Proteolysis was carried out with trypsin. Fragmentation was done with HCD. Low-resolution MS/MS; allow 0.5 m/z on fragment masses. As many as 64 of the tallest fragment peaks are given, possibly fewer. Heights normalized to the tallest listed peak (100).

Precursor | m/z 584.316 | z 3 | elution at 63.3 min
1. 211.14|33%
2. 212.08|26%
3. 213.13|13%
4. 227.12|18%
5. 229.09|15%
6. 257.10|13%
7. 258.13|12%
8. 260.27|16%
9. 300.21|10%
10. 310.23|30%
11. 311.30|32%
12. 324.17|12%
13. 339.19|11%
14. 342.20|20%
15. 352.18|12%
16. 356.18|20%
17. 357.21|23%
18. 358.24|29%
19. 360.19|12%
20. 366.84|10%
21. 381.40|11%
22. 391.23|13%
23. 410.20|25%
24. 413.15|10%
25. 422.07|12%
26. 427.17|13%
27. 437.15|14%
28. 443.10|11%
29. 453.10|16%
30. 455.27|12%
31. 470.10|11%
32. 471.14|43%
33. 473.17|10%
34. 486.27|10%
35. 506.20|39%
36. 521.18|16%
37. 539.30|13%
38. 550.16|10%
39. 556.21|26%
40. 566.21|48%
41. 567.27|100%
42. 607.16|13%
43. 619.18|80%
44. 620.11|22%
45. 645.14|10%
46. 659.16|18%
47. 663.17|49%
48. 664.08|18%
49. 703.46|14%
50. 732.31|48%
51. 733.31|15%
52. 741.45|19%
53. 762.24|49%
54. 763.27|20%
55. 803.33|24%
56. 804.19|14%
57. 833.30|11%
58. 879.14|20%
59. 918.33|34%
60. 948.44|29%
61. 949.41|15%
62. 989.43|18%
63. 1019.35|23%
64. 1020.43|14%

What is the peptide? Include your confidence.
KIYEEVADALLDMIK
Confidence: near certain, 99%

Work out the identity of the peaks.
310.23 → y5(2+)
391.23 → y3
506.20 → y4
567.27 → b10(2+)
619.18 → y5
620.11 → y5 M+1
663.17 → b5
664.08 → b5 M+1
732.31 → y6
733.31 → y6 M+1
762.24 → b6
763.27 → b6 M+1
803.33 → y7
804.19 → y7 M+1
833.30 → b7
918.33 → y8
989.43 → y9
1019.35 → b9
1020.43 → b9 M+1

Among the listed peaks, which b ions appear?
b5, b6, b7, b9 and b10.